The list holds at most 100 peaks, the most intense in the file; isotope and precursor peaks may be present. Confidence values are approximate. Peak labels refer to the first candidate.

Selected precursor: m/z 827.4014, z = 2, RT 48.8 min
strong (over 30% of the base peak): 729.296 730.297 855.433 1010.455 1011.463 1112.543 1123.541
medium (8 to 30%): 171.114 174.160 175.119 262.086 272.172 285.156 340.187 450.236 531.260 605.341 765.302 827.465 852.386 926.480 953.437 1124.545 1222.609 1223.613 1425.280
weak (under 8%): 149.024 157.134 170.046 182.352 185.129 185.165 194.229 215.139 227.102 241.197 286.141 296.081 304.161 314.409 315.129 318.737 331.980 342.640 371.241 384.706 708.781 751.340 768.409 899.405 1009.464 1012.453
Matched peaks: y1 (175.12) | y2 (304.16) | y6 (751.34) | y7 (852.39) | y8 (953.44) | y9 (1010.46) | y10 (1123.54) | y11 (1222.61) | b2 (171.11) | b3 (285.16) | b5 (531.26) | internal-NM[Oxidation] (262.09) | y9 13C (1011.46) | y10 13C (1124.55) | y11 13C (1223.61)
Proposed peptide: GINM[Oxidation]VIGTTGFNEER, probability 99%
PTMs: oxidation on M4
Molecular formula: C69H112N20O25S
Theoretical neutral mass: 1652.7828 Da
Precursor mass error: +3.3 ppm
Explained intensity: 52%
Observed mass: 1652.788 Da

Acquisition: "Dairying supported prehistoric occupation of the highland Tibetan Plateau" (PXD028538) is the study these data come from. Sample conditions: extract: SP3 protein extraction, tryptic peptides. The protease used was trypsin. Instrument | Q Exactive.